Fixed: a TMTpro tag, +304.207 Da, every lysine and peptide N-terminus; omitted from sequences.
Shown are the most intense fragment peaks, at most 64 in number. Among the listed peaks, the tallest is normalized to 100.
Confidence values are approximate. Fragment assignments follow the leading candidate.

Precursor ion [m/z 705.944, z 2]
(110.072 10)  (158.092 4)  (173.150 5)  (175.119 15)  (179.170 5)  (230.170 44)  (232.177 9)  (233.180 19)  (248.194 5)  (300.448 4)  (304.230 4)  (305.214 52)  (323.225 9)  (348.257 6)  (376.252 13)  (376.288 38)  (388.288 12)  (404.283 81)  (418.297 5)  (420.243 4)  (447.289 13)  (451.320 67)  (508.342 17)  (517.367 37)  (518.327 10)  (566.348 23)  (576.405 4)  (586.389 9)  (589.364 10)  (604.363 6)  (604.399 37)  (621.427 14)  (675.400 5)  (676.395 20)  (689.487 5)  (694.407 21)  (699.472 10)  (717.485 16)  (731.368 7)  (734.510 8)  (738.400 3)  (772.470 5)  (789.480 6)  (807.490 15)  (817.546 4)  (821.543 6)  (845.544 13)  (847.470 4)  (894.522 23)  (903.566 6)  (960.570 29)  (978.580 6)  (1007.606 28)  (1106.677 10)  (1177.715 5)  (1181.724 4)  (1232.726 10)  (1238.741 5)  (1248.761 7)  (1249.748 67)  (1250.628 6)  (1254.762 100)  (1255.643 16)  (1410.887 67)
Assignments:
m/z 451.320: y1 +K
m/z 566.348: y2 +D
m/z 694.407: y3 +Q
m/z 807.490: y4 +L
m/z 894.522: y5 +S
m/z 1007.606: y6 +L
m/z 404.283: b1 +V
m/z 517.367: b2 +L
m/z 604.399: b3 +S
m/z 717.485: b4 +L
m/z 845.544: b5 +Q
m/z 960.570: b6 +D
m/z 676.395: y3-H2O
m/z 789.480: y4-H2O
m/z 586.389: b3-H2O
m/z 699.472: b4-H2O
m/z 376.288: a1
m/z 576.405: a3
m/z 689.487: a4
m/z 817.546: a5
m/z 1410.887: p
m/z 305.214: tag ion
First choice: VLSLQDK
Reliability: high
Calculated mass: 1409.8739 Da
Explained intensity: 54%
Backbone bonds with an ion: 6 of 6
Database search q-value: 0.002
Precursor neutral mass: 1409.873 Da

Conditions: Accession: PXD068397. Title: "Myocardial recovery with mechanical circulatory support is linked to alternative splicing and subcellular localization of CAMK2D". Sample species: Homo sapiens. The sample was digested using trypsin. MS/MS acquired on Q Exactive HF-X. The peak lists were processed by MaxQuant, which moves fragments of known charge to their 1+ m/z.